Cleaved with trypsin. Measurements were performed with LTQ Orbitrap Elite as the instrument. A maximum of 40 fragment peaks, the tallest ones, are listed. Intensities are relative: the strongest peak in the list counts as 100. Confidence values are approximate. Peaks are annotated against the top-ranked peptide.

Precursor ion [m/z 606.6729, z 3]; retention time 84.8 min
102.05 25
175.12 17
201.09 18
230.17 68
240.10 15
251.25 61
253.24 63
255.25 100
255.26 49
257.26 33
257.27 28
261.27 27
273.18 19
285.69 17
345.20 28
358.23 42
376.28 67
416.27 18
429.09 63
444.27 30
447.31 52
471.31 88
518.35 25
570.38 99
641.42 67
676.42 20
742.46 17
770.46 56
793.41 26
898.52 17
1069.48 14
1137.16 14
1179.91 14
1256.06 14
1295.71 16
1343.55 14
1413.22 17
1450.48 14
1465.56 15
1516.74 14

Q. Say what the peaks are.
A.
- y1, 376.28
- y2, 447.31
- y3, 518.35
- y5, 676.42
- b1, 358.23
- b2, 471.31
- b3, 570.38
- b4, 641.42
- b5, 770.46
- b6, 898.52
- a5, 742.46
- immonium E, 102.05
- tag ion, 230.17

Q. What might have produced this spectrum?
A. (+229.16)-QLVAEQEDASAAK(+229.16)
Estimated probability: 99%